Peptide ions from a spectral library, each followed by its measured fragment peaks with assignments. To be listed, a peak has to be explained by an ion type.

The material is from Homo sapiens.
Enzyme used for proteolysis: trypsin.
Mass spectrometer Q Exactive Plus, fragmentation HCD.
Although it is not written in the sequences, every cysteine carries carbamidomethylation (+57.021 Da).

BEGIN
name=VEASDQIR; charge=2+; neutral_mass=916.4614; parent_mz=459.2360
mass|RA|ion
72.0811|999|imm(V)
84.0445|45|imm(E-H2O)
86.0965|535|imm(L/I)
88.0391|75|imm(D)
101.0710|25|imm(Q)
102.0546|111|imm(E)
158.0913|31|y1-NH3
175.1181|190|y1
201.1223|508|a2
229.1169|307|b2
288.2007|34|y2
416.2603|99|y3
531.2834|67|y4
618.3170|115|y5
689.3544|494|y6
800.3866|26|y7-H2O
818.3940|122|y7
END
P(correct): 99%

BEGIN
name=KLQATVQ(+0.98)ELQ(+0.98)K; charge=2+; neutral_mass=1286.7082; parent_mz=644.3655
mass|RA|ion
101.1073|74|a1
102.0548|97|imm(E)
129.1018|999|y1-H2O
130.0858|176|y1-NH3
147.1122|402|y1
242.1849|95|b2
258.1440|140|y2-H2O
276.1537|119|y2
352.2355|67|b3-H2O
371.2273|560|y3-H2O
389.2376|85|y3
514.7648|66|y9-H2O++
518.2796|90|y4
635.8481|105|parent-NH3++
647.3208|92|y5
746.3895|76|y6
847.4354|149|y7
899.4799|124|b8
918.4738|232|y8
1012.5642|81|b9
1029.5055|132|y9-NH3
1046.5331|259|y9
1159.6118|168|y10
END
P(correct): 90%

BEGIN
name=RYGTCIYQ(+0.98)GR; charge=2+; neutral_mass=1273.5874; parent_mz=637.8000
mass|RA|ion
112.0864|142|imm(R-NH3)
136.0749|220|imm(Y)
157.1074|152|y1-H2O
158.0915|170|y1-NH3
175.1177|240|y1
215.1133|108|y2-NH3
232.1390|737|y2
293.1125|45|int YQ(+0.98)
432.1873|62|int GTCI
524.2451|61|y4
621.2385|40|b5-NH3
628.7920|158|parent-H2O++
629.2849|999|parent-NH3++
723.3598|104|a6
751.3506|187|b6
886.4216|76|a7
914.4148|154|b7
955.4247|145|y8
1015.4609|114|a8
1026.4231|57|b8-NH3
1043.4554|373|b8
1100.4753|103|b9
1101.4646|62|y9-NH3
1118.4900|225|y9
END
P(correct): 99%

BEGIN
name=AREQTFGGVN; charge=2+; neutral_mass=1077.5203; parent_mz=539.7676
mass|RA|ion
84.0449|78|imm(E-H2O)
87.0557|146|imm(N)
101.0712|172|imm(Q)
102.0543|35|imm(E)
120.0807|133|imm(F)
133.0606|999|y1
211.1198|29|b2-NH3
214.1185|61|y2-H2O
215.1026|37|y2-NH3
232.1292|54|y2
346.1712|27|y4
485.2440|40|b4
558.2988|24|a5
568.2836|23|b5-H2O
586.2933|68|b5
705.3662|59|a6
733.3604|99|b6
762.3848|31|a7
790.3840|83|b7
819.4104|69|a8
847.4029|486|b8
918.4762|400|a9
946.4748|153|b9
END
P(correct): 99%

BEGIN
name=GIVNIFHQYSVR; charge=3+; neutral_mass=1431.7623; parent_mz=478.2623
mass|RA|ion
101.0708|67|imm(Q)
110.0710|189|imm(H)
120.0804|861|imm(F)
136.0751|312|imm(Y)
143.1173|999|a2
169.0962|85|int SV-H2O
171.1119|274|b2
175.1182|312|y1
185.1637|120|int IV-CO
186.1219|74|int VN-CO
187.1068|67|int SV
200.1384|218|int NI-CO
213.1588|60|int IV
214.1176|283|int VN
228.1331|92|int NI
233.1636|220|int IF-CO
261.1589|92|int IF
285.1314|67|int FH
327.2014|73|int IVN
361.2191|60|y3
395.2018|207|y6++
468.7345|137|y7++
524.2800|147|y4
582.3001|112|y9++
631.8345|129|y10++
652.3382|315|y5
789.3965|422|y6
936.4622|332|y7
END
P(correct): 99%

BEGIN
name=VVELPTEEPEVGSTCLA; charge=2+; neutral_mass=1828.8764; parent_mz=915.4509
mass|RA|ion
133.0423|303|imm(C(cam))
171.1481|407|a2
185.1275|152|y2-H2O
199.1431|694|b2
203.1378|190|y2
226.1167|140|int VGS-H2O
244.1272|127|int VGS
310.1368|138|int PTE-H2O
326.1693|215|int PEV
328.1473|178|int PTE
328.1844|999|b3
342.1994|133|int VEL
363.1659|215|y3
383.1901|151|int PEVG
441.2751|231|b4
457.1891|594|int PTEE
683.2795|170|int PTEEPE
707.3304|153|y7
879.4315|133|b8-H2O
897.4479|565|b8
933.4294|707|y9
1123.5431|221|b10
END
P(correct): 90%